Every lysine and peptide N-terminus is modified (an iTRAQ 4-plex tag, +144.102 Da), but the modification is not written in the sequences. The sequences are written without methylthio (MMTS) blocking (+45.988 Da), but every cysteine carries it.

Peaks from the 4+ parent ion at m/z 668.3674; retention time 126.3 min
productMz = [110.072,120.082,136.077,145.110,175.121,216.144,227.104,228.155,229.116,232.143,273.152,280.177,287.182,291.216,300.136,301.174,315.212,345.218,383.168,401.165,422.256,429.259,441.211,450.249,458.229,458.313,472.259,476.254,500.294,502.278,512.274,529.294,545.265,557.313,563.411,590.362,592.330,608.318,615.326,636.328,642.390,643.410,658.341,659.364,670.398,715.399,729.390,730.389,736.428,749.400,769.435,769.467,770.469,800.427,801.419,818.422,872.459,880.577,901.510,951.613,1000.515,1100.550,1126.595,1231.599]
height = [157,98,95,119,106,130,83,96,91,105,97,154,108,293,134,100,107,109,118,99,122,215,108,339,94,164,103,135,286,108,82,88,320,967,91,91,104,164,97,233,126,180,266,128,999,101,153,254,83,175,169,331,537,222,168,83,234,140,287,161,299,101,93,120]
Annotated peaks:
- 291.22: y1
- 563.41: y2
- 880.58: y5
- 951.61: y6
- 216.14: b1
- 287.18: b2
- 450.25: b3
- 636.33: b4
- 749.40: b5
- 818.42: b6-18
- 422.26: a3
- 120.08: imm(F)
- 136.08: imm(Y)
- 145.11: whole tag
Match: AAYWLSQGAQPSDTVAGFLKK
Assignment confidence: fairly high, 90%
PTMs: only the fixed ones
Chemical formula: C115[13C]9H192N29[15N]3O33
Monoisotopic mass: 2669.4543 Da
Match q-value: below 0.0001
From protein: Small ribosomal subunit protein bS16 (rpsP, B5EPD0)
Residues: 55-75
Neutral mass: 2669.440 Da
Order not shown by the fragments: S6-V15, G17-L19

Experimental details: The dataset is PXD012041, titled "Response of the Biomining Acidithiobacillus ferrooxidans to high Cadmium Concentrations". The analysed material came from Acidithiobacillus ferrooxidans ATCC 53993. The sample: strain: ATCC 53993; material: cells; itraq mix: control (114), adapted to 100 mM CdSO4 (115), 60 min shock in 75 mM CdSO4 (116). Protein cleavage by trypsin. Instrument: TripleTOF 5600.